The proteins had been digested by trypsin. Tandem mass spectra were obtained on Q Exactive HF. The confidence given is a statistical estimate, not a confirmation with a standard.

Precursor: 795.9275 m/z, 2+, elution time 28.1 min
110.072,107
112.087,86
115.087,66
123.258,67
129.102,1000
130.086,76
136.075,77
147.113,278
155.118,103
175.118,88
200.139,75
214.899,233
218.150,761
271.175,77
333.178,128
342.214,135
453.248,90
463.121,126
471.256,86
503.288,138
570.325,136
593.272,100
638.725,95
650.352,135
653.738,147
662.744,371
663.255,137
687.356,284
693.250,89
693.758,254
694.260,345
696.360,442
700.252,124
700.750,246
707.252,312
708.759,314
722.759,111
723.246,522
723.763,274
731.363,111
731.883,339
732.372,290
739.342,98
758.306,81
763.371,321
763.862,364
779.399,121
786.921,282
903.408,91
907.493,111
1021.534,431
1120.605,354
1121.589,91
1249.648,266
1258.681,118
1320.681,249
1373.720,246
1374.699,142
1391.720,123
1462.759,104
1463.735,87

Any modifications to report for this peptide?
No, there is none to report.

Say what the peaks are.
147.113 = y1+, 218.150 = y2+, 333.178 = y3+, 503.288 = y5+, 650.352 = y6+, 779.399 = y7+, 907.493 = y8+, 1021.534 = y9+, 1120.605 = y10+, 1249.648 = y11+, 1320.681 = y12+, 1391.720 = y13+, 696.360 = y13++, 1462.759 = y14+, 731.883 = y14++, 200.139 = b2+, 271.175 = b3+, 342.214 = b4+, 471.256 = b5+, 570.325 = b6+, 1258.681 = b12+, 1373.720 = b13+, 687.356 = b13++, 129.102 = y1-H2O+, 130.086 = y1-NH3+, 1374.699 = y13-NH3+, 453.248 = b5-H2O+, 786.921 = precursor-H2O++

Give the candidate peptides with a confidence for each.
KAAAEVNKEFGLDAK
Match probability: 99%

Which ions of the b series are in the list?
b2, b3, b4, b5, b6, b12 and b13.

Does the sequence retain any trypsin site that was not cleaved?
2 in total, after K1 and K8.